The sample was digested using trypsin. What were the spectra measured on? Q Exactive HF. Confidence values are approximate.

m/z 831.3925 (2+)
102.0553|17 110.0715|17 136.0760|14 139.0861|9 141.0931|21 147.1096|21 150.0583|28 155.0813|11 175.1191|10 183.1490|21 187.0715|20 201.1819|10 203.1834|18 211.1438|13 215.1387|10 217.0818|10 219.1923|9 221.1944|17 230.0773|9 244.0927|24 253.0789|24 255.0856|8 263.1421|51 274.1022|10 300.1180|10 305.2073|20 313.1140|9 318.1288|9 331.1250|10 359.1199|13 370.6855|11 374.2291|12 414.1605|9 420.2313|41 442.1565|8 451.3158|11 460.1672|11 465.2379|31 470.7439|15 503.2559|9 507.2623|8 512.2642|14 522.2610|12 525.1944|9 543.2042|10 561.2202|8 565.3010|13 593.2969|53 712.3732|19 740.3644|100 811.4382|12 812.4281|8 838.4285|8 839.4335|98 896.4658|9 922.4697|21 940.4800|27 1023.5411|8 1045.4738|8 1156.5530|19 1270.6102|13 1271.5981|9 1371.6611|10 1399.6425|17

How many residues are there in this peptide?
Residues: 13.

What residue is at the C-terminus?
Residue: methionine (M).

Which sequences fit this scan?
[iTRAQ8plex]-C[Carbamidomethyl]GAFVTTDGGELM (99%)

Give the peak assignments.
y1	150.0583
y2	263.1421
b1	465.2379
b2	522.2610
b3	593.2969
b4	740.3644
b5	839.4335
b6	940.4800
b8	1156.5530
b11	1399.6425
b6-18	922.4697
a3	565.3010
a4	712.3732
a5	811.4382
GE internal	187.0715
TD internal	217.0818
DGG internal	230.0773
GGE internal	244.0927
TDG internal	274.1022
TTD-18 internal	300.1180
TTD internal	318.1288
TDGG internal	331.1250
DGGE internal	359.1199
immonium E	102.0553

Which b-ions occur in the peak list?
b1, b2, b3, b4, b5, b6, b8 and b11.

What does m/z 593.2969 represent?
Peak m/z 593.2969 -> b3: the first 3 residues (CGA), charge 1+.

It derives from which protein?
Uncharacterized protein (C7M84_022161, A0A3R7MSB3), residues 65 to 77 (other genes whose proteins hold it: 1).

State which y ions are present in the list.
y1 and y2.